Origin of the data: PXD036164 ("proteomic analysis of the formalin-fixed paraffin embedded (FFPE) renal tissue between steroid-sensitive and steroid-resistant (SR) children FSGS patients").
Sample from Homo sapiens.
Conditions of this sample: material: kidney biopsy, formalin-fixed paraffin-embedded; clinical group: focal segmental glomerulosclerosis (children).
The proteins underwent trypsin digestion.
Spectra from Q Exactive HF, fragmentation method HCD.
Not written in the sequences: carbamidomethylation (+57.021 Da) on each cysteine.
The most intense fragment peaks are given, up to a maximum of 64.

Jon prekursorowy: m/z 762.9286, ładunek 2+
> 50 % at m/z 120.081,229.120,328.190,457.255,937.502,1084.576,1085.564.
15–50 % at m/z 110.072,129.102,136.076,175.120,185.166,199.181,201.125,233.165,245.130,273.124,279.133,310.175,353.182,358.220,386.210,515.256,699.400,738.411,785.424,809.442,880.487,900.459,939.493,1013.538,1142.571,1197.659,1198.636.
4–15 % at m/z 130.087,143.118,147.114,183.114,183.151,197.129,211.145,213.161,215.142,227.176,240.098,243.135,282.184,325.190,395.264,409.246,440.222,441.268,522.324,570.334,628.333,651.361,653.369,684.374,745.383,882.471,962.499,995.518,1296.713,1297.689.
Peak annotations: none
Proposed peptide: not identified
Observed mass: 1523.843 Da